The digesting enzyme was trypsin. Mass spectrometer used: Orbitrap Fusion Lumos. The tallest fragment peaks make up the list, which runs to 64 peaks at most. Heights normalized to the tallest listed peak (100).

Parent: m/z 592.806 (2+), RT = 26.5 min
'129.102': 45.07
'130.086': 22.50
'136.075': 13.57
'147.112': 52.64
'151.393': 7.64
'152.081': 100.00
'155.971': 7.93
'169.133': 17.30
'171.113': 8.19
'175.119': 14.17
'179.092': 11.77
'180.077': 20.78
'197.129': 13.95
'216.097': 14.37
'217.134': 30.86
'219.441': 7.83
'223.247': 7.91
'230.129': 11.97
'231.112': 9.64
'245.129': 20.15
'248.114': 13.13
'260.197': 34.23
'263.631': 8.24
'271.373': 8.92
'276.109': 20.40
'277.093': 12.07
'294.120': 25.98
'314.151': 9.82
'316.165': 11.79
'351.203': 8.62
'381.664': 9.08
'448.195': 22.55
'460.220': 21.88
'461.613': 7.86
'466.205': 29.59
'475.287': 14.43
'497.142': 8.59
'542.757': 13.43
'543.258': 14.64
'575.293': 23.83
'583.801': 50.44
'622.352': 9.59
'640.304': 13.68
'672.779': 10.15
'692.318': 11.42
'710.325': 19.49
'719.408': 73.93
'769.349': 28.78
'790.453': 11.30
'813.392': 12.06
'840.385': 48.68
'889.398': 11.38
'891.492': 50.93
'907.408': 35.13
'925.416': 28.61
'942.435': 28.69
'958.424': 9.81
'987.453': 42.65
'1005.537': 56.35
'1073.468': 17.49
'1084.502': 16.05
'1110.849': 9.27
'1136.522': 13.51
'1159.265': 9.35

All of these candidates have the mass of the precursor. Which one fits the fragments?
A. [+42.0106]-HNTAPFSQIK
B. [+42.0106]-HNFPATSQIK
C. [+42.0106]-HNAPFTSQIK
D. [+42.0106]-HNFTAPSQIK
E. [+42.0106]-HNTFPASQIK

The peptide is [+42.0106]-HNTAPFSQIK (A).

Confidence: 0.85
Ion assignments: y1-H2O = 129.102 | y1-NH3 = 130.086 | y1 = 147.112 | a1 = 152.081 | b1 = 180.077 | int NT = 216.097 | int PF-CO = 217.134 | int PF = 245.129 | y2 = 260.197 | b2-H2O = 276.109 | b2-NH3 = 277.093 | b2 = 294.120 | int APF = 316.165 | y6-H2O^2 = 351.203 | b4-H2O = 448.195 | int PFSQ = 460.220 | b4 = 466.205 | y4 = 475.287 | prec-H2O^2 = 583.801 | y5 = 622.352 | b6-H2O = 692.318 | b6 = 710.325 | y6 = 719.408 | y7 = 790.453 | y8 = 891.492 | b8-H2O = 907.408 | b8 = 925.416 | y9 = 1005.537